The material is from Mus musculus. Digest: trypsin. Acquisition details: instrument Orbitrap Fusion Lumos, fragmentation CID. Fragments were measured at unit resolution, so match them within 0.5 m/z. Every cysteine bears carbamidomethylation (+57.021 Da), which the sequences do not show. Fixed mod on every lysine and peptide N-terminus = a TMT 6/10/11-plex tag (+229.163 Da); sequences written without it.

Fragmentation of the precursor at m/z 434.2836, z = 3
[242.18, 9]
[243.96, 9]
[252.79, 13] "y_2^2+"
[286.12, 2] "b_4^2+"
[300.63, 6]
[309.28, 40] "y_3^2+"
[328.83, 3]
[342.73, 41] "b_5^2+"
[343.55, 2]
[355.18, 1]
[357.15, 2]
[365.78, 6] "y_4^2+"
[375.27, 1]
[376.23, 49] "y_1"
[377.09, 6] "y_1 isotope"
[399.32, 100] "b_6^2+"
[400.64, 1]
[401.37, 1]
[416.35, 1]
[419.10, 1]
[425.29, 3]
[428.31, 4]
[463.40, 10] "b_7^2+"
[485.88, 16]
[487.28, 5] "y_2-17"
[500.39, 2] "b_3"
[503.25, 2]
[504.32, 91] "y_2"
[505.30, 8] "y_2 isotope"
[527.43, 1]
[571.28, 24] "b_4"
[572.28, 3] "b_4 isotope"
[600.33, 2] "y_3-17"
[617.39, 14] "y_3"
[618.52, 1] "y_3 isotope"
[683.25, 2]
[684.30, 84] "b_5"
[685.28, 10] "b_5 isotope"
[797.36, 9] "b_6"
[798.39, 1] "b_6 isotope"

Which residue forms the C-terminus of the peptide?
Lysine (K)

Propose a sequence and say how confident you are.
QAAAILQK
Certainty: very likely

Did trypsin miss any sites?
Missed cleavages: none.

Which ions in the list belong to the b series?
b3, b4, b5, b6 and b7.

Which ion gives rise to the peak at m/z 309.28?
m/z 309.28 = y_3^2+; the last 3 residues (LQK), charge 2+.